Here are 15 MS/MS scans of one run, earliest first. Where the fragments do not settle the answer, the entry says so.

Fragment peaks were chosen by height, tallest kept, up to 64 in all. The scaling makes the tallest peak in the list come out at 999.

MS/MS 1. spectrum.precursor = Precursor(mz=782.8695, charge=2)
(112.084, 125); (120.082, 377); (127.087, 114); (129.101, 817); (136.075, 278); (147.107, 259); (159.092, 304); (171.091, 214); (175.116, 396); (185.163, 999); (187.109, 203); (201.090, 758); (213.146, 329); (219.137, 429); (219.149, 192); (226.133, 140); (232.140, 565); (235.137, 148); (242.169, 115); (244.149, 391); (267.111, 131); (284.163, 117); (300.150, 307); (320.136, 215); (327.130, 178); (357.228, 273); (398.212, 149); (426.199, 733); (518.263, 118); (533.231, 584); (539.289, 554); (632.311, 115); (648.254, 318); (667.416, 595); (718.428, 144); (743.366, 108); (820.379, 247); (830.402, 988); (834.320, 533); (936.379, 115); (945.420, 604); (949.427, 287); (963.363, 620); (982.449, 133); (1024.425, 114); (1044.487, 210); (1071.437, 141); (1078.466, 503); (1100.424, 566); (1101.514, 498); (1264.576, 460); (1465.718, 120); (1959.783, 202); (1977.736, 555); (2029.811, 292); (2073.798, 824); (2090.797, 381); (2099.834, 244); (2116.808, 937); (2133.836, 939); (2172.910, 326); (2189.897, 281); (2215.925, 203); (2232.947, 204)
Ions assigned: y5 at 518.263 | y6 at 632.311 | y8 at 830.402 | y9 at 945.420 | y10 at 1044.487 | y11 at 1101.514 | y12 at 1264.576 | b2 at 201.090 | b3 at 300.150 | y1-H2O at 129.101 | Imm-Y at 136.075
ID: AEVYGVDPTNAQGDK picked at isotope +1
How sure: almost certain, 99%
Theoretical neutral mass: 1562.7213 Da; Backbone bonds with an ion: 8 of 14; Observed mass: 1563.724 Da (M+1 peak); Residues the ladder does not order: A1-E2, P8-T9, A11-K15

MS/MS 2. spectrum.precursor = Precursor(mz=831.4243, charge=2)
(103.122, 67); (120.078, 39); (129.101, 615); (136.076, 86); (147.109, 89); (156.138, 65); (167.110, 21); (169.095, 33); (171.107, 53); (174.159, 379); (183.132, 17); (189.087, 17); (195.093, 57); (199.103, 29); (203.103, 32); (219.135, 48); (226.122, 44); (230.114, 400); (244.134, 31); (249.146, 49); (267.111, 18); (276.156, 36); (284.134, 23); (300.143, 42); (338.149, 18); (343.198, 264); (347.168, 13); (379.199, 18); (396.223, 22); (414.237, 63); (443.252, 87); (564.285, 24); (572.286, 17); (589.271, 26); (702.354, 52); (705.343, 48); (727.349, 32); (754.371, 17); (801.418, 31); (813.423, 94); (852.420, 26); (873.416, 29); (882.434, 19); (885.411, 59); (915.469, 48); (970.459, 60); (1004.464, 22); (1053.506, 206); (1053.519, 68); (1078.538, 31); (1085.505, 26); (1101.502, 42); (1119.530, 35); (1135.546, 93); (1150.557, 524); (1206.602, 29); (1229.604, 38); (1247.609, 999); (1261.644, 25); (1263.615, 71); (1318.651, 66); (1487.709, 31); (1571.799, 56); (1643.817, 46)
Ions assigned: y5 at 564.285 | y6 at 727.349 | y8 at 885.411 | y10 at 1053.506 | y11 at 1150.557 | y12 at 1247.609 | y13 at 1318.651 | b2 at 230.114 | b3 at 343.198 | b4 at 414.237 | y1-H2O at 129.101 | y12-H2O at 1229.604 | b4-H2O at 396.223 | Imm-Y at 136.076
ID: TQLAPPPAASYSQAMK picked at isotope +1
How sure: almost certain, 99%
Theoretical neutral mass: 1659.8290 Da; Backbone bonds with an ion: 8 of 15; Observed mass: 1660.834 Da (M+1 peak); Residues the ladder does not order: T1-Q2, P7-A8, A9-S10, S12-K16

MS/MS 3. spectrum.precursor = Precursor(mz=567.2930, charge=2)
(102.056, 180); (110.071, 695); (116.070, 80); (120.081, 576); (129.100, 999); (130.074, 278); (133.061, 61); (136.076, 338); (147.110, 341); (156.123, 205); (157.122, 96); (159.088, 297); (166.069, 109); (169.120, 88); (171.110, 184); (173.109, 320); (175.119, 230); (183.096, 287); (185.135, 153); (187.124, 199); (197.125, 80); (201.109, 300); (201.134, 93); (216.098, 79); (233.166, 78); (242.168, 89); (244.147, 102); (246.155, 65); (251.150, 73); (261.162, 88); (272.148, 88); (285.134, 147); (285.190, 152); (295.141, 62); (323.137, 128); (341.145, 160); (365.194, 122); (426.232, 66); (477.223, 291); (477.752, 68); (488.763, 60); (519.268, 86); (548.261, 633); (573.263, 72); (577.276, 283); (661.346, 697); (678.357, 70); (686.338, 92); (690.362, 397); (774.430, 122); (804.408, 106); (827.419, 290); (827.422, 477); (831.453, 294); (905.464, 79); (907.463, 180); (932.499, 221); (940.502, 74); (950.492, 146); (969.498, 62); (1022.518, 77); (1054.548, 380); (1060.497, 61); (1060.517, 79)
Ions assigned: y1 at 175.119 | y4 at 477.223 | y5 at 548.261 | y6 at 661.346 | y7 at 774.430 | y8 at 831.453 | y9 at 932.499 | b4-H2O at 341.145 | a1 at 102.056
ID: EATGLLAGMNR picked at isotope +1
How sure: almost certain, 99%
Theoretical neutral mass: 1131.5706 Da; Backbone bonds with an ion: 7 of 10; Observed mass: 1132.571 Da (M+1 peak); Residues the ladder does not order: E1-A2, G8-N10

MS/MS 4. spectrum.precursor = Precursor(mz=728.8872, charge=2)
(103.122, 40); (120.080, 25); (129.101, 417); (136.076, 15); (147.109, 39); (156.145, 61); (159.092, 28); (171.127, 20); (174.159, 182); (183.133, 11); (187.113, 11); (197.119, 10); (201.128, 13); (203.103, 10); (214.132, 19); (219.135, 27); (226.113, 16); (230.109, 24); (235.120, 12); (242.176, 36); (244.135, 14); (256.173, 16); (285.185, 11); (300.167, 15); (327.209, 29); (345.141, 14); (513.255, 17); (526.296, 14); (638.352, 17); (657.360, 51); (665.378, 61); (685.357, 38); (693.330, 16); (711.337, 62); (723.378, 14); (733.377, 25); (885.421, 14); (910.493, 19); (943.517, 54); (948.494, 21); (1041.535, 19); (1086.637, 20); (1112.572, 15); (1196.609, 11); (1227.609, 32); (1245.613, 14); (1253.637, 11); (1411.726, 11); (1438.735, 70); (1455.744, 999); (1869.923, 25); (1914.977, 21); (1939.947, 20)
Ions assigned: y5 at 733.377 | y7 at 943.517 | b4 at 513.255 | b6 at 723.378 | b8 at 948.494 | y9-NH3 at 1196.609 | Imm-F at 120.080 | Imm-W at 159.092
ID: NQNRPLPQWFR picked at isotope +1
How sure: less likely, 35%
Observed mass: 1455.760 Da (M+1 peak)

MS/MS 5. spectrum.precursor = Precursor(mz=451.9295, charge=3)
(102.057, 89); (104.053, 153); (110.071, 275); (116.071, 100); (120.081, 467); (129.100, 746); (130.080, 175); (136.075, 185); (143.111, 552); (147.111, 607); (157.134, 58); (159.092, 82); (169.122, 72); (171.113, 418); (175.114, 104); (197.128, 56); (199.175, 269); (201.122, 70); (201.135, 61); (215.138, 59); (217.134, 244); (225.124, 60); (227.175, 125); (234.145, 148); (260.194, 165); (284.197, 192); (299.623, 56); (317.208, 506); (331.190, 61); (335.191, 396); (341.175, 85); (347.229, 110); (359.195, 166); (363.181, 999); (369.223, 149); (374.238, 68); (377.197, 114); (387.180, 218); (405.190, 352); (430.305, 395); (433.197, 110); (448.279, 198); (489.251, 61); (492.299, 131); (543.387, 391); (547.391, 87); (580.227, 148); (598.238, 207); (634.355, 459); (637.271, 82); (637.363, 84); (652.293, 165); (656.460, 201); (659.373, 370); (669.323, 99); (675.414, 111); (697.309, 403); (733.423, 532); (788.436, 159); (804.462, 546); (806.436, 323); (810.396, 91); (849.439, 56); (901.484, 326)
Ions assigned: y1 at 147.111 | y2 at 260.194 | y4 at 430.305 | y5 at 543.387 | y6 at 656.460 | b5 at 598.238 | b5++ at 299.623 | b6 at 697.309 | b7 at 810.396 | b5-H2O at 580.227 | int. IIG at 284.197 | Imm-M at 104.053 | Imm-H at 110.071
ID: MQHSNVLIIGLK picked at isotope +1
How sure: almost certain, 99%
Theoretical neutral mass: 1351.7646 Da; Backbone bonds with an ion: 6 of 11; Observed mass: 1352.767 Da (M+1 peak); Residues the ladder does not order: M1-N5, I9-G10

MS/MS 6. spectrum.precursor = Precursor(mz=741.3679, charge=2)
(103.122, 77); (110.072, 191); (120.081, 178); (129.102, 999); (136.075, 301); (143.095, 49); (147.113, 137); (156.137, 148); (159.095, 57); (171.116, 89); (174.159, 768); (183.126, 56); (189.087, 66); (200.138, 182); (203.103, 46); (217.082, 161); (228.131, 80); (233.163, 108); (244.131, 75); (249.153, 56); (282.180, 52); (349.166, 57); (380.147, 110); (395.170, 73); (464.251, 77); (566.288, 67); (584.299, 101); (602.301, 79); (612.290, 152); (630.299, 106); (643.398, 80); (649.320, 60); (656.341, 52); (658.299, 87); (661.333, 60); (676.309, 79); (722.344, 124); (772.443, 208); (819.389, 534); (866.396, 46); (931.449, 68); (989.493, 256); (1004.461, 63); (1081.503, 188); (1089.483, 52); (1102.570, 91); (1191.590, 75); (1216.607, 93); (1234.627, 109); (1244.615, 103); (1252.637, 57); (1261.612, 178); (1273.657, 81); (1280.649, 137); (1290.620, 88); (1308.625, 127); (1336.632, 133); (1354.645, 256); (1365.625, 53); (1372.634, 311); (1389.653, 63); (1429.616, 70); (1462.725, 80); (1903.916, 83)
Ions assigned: y1 at 147.113 | y4 at 464.251 | y7 at 819.389 | y9 at 989.493 | y10 at 1102.570 | b2 at 217.082 | b3 at 380.147 | y1-H2O at 129.102 | a2 at 189.087 | Imm-Y at 136.075
ID: SEYLGIPEEGPYK
How sure: highly likely, 90%
Theoretical neutral mass: 1480.7086 Da; Backbone bonds with an ion: 6 of 12; Observed mass: 1480.721 Da; Residues the ladder does not order: S1-E2, G5-I6, P7-E9, G10-Y12

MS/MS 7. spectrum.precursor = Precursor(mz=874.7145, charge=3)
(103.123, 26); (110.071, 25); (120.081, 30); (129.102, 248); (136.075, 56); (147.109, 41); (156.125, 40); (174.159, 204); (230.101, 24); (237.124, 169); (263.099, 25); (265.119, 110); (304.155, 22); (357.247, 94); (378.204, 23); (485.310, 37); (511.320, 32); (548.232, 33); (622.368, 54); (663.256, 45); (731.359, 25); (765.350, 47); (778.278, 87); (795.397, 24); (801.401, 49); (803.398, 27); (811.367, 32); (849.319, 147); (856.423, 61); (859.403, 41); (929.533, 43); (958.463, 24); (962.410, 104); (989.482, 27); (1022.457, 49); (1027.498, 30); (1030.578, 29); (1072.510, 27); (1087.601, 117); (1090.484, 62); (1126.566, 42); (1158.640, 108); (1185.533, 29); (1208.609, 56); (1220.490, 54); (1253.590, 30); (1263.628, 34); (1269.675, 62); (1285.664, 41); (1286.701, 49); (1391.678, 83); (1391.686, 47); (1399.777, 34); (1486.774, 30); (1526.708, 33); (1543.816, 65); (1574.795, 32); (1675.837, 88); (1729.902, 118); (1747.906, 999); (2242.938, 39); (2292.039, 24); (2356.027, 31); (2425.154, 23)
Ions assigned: y4 at 548.232 | y5 at 663.256 | y6 at 778.278 | y7 at 849.319 | y8 at 962.410 | y10 at 1220.490 | y19 at 2242.938 | y20 at 2356.027 | b2 at 265.119 | b3 at 378.204 | b11 at 1253.590 | b13++ at 765.350 | b10-H2O at 1072.510 | a2 at 237.124 | Imm-H at 110.071 | Imm-F at 120.081 | Imm-Y at 136.075
ID: TYIFGGHVSQYM(ox)EELADDDEER picked at isotope +2
How sure: highly likely, 90%
Theoretical neutral mass: 2619.1071 Da; Backbone bonds with an ion: 10 of 21; Observed mass: 2621.122 Da (M+2 peak); Residues the ladder does not order: T1-Y2, F4-Y11, D19-R22

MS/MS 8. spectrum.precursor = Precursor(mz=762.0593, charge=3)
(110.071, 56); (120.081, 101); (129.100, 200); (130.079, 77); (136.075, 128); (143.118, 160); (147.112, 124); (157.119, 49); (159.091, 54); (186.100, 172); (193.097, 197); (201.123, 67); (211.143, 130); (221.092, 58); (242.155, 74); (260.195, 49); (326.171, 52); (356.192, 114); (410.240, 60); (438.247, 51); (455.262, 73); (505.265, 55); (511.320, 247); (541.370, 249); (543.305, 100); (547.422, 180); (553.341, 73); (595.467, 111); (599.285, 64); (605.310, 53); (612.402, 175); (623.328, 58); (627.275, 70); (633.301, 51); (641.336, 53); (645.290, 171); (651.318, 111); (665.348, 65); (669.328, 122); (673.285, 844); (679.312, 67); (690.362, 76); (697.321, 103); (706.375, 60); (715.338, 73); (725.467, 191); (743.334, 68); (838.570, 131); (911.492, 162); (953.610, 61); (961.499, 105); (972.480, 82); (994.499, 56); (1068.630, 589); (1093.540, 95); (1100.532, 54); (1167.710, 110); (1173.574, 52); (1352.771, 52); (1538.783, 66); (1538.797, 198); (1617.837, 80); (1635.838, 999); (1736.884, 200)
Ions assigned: y1 at 147.112 | y6 at 706.375 | y8 at 972.480 | y9 at 1100.532 | y13 at 1538.783 | y14 at 1635.838 | y15 at 1736.884 | b2 at 221.092 | y14-H2O at 1617.837 | a2 at 193.097 | int. DPL at 326.171 | Imm-H at 110.071 | Imm-Y at 136.075
ID: GYDPLTPPDLLQHEYPIGEK picked at isotope +2
How sure: highly likely, 90%
Theoretical neutral mass: 2281.1267 Da; Backbone bonds with an ion: 8 of 19; Observed mass: 2283.156 Da (M+2 peak); Residues the ladder does not order: G1-Y2, D3-L5, P8-L11, H13-E14, Y15-E19

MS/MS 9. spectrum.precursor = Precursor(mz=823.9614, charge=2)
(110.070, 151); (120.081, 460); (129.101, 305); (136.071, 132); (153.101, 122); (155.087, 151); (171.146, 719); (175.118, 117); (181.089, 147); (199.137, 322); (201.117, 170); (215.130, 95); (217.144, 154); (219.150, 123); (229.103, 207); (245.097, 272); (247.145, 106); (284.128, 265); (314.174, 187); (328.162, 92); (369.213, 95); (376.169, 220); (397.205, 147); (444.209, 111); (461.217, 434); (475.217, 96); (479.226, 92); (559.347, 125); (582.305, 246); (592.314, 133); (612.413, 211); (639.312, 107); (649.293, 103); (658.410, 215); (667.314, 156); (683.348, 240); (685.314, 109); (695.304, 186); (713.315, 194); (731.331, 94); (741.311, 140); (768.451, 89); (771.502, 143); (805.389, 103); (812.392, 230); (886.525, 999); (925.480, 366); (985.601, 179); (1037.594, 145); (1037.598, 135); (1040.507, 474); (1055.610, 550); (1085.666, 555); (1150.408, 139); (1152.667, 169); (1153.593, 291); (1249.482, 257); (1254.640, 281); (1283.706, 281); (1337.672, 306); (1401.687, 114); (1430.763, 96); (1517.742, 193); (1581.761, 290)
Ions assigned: y5 at 592.314 | b6 at 612.413 | b11 at 1055.610 | b12 at 1152.667 | b13 at 1283.706 | b14 at 1430.763 | b11-H2O at 1037.598 | Imm-F at 120.081
ID: KVVITAPSSTAPMFVV
How sure: more likely than not, 75%
Observed mass: 1645.908 Da

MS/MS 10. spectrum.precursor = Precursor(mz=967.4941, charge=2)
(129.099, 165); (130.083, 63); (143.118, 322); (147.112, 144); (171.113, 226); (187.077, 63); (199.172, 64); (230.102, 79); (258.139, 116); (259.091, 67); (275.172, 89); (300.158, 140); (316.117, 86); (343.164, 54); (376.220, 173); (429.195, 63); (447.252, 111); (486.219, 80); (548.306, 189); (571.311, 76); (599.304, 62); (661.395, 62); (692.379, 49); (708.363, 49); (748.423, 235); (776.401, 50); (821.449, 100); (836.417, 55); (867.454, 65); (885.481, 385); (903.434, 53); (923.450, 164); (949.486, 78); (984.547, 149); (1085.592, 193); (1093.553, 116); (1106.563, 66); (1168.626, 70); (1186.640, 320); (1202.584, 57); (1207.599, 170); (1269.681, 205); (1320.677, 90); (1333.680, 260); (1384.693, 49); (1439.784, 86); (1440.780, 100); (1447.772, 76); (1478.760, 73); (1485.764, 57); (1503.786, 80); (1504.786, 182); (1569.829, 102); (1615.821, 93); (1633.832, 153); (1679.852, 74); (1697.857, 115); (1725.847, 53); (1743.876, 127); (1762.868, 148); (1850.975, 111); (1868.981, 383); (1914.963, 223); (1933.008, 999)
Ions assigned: y1 at 147.112 | y6 at 708.363 | y8 at 836.417 | y9 at 923.450 | y11 at 1093.553 | y12 at 1207.599 | y13 at 1320.677 | y15 at 1478.760 | b4 at 343.164
ID: GVGELSALNGISGAFAEDVK
How sure: highly likely, 90%
Theoretical neutral mass: 1932.9793 Da; Backbone bonds with an ion: 9 of 19; Observed mass: 1932.974 Da; Residues the ladder does not order: G1-E4, S6-A7, G10-I11, G13-A14, F15-V19

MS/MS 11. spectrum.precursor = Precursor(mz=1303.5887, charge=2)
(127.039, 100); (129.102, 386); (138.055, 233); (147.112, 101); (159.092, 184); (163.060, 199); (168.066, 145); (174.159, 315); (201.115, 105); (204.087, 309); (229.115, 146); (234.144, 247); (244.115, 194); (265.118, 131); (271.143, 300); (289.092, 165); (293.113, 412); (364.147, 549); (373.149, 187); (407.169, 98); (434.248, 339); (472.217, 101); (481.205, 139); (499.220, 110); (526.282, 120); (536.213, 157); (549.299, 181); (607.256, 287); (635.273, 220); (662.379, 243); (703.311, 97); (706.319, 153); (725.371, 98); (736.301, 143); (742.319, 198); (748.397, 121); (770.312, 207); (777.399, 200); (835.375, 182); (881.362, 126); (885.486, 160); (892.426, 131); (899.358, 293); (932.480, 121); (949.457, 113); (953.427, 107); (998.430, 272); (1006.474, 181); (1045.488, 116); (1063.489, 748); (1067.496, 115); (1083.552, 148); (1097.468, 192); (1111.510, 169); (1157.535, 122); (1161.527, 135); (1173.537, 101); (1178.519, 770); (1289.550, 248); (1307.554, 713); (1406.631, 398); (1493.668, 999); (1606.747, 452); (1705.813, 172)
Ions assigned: y1 at 147.112 | y2 at 234.144 | y6 at 662.379 | y7 at 777.399 | y8 at 892.426 | y9 at 1006.474 | y10 at 1063.489 | y11 at 1178.519 | y12 at 1307.554 | y13 at 1406.631 | y14 at 1493.668 | y15 at 1606.747 | y16 at 1705.813 | b2 at 293.113 | b3 at 364.147 | b6 at 770.312 | b7 at 899.358 | b8 at 998.430 | b9 at 1111.510 | y1-H2O at 129.102 | y10-H2O at 1045.488 | y12-H2O at 1289.550 | a2 at 265.118 | a6 at 742.319 | int. GWE at 373.149 | int. YGW at 407.169 | int. GWEV at 472.217 | int. YGWE at 536.213 | Imm-W at 159.092
ID: YEAYGWEVLSVEN(deam)GNDDLDSISK picked at isotope +2
How sure: highly likely, 90%
Theoretical neutral mass: 2603.1551 Da; Backbone bonds with an ion: 16 of 22; Observed mass: 2605.163 Da (M+2 peak); Residues the ladder does not order: Y1-E2, Y4-W6, L18-I21

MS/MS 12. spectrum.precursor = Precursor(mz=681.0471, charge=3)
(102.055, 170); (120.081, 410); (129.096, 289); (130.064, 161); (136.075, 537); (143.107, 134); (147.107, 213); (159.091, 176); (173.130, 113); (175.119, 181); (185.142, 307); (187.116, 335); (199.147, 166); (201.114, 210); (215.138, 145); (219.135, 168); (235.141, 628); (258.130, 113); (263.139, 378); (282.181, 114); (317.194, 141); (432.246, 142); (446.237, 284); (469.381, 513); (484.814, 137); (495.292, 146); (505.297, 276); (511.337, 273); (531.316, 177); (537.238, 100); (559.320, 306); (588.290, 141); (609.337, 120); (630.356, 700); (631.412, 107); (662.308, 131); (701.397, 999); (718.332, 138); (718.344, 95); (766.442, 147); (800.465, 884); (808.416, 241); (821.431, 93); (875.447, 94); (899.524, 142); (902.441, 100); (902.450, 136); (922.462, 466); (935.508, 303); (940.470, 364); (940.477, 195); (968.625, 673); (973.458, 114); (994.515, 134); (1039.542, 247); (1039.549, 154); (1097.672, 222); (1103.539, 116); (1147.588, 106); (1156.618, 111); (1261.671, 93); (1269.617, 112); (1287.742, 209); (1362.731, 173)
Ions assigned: y1 at 175.119 | y3 at 317.194 | y4 at 446.237 | y5 at 559.320 | y6 at 630.356 | y7 at 701.397 | y8 at 800.465 | y9 at 899.524 | y13 at 1261.671 | y14 at 1362.731 | b3 at 282.181 | y12-H2O at 1156.618 | int. PAINV at 495.292 | Imm-E at 102.055
ID: AIPAINVTSSSTVVAALEAAR
How sure: almost certain, 99%
Theoretical neutral mass: 2040.1215 Da; Backbone bonds with an ion: 11 of 20; Observed mass: 2040.119 Da; Residues the ladder does not order: A1-P3, A4-V7, S9-T12

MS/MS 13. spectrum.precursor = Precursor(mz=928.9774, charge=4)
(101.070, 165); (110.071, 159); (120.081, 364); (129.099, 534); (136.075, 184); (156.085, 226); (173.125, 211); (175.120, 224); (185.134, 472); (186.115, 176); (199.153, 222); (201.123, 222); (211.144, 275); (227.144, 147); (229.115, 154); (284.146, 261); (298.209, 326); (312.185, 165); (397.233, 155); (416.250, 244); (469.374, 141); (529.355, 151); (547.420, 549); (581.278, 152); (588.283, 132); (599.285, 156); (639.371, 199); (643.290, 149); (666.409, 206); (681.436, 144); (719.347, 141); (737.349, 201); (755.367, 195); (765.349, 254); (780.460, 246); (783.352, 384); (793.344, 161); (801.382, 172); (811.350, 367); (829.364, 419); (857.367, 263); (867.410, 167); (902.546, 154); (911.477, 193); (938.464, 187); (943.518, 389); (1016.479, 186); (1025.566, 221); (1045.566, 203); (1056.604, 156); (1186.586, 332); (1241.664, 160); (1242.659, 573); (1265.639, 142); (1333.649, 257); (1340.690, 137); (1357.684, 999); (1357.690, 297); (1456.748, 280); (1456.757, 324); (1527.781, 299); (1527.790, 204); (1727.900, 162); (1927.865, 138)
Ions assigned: y1 at 175.120 | y4 at 529.355 | y5 at 666.409 | y6 at 780.460 | y7 at 943.518 | y8 at 1056.604 | y10 at 1242.659 | y11 at 1357.684 | y12 at 1456.757 | y13 at 1527.790 | y15 at 1727.900 | b3 at 298.209 | b11 at 1025.566 | Imm-Q at 101.070 | Imm-H at 110.071 | Imm-F at 120.081 | Imm-Y at 136.075
ID: LAIVGLDSGAQPITSEDGNFSLAVN(deam)GEIYNHIQLR
How sure: highly likely, 90%
Theoretical neutral mass: 3711.8744 Da; Backbone bonds with an ion: 13 of 34; Observed mass: 3711.880 Da; Residues the ladder does not order: L1-I3, V4-Q11, P12-F20, S21-L22, G26-E27, I32-L34

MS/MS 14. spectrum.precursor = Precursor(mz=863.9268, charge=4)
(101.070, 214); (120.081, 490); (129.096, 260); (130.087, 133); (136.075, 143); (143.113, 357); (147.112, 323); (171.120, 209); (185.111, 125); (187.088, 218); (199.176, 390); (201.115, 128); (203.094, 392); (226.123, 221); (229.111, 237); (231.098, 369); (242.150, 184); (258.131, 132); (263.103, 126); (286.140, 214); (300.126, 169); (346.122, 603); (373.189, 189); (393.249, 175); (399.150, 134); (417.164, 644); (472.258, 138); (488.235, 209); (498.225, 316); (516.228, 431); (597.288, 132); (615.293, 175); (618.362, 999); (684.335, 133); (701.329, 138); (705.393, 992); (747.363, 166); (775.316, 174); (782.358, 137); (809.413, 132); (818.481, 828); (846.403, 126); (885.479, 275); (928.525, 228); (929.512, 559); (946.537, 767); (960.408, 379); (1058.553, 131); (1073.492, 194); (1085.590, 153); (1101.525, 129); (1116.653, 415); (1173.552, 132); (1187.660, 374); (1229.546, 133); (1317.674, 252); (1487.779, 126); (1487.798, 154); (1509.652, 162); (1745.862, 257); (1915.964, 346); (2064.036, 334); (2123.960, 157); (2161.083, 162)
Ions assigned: y1 at 147.112 | y3 at 393.249 | y5 at 618.362 | y6 at 705.393 | y7 at 818.481 | y8 at 946.537 | y10 at 1116.653 | y11 at 1187.660 | b2 at 231.098 | b3 at 346.122 | b4 at 417.164 | b5 at 516.228 | b6 at 615.293 | b20 at 2123.960 | y1-NH3 at 130.087 | y8-H2O at 928.525 | y8-NH3 at 929.512 | b4-H2O at 399.150 | b5-H2O at 498.225 | b6-H2O at 597.288 | a5 at 488.235 | int. IQ at 242.150 | int. DF at 263.103 | int. DAV at 286.140 | int. PQF at 373.189 | int. PQFV at 472.258 | Imm-Q at 101.070 | Imm-F at 120.081
ID: TEDAVVSSDFLGDTHSSIFDAAAGIQLSPQFVK
How sure: highly likely, 90%
Theoretical neutral mass: 3451.6783 Da; Backbone bonds with an ion: 14 of 32; Observed mass: 3451.678 Da; Residues the ladder does not order: T1-E2, S7-D20, G24-I25, P29-Q30, F31-V32

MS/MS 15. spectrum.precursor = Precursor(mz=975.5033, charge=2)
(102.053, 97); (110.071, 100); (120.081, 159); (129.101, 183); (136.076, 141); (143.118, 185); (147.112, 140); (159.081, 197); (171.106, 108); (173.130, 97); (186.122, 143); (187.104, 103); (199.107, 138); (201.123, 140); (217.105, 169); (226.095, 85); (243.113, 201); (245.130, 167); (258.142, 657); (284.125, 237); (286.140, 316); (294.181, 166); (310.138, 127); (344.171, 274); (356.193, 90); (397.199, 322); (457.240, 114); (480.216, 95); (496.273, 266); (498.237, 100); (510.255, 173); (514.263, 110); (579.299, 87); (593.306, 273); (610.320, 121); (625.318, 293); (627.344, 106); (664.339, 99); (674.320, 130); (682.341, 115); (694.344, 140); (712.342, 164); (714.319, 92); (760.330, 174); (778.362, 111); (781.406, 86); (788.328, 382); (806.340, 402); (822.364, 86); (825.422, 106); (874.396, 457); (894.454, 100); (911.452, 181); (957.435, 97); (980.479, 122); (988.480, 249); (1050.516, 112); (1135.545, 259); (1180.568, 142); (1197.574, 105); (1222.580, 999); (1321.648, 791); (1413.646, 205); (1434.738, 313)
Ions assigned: -
ID: unidentified
Observed mass: 1948.992 Da

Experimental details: Protease for the digest: trypsin.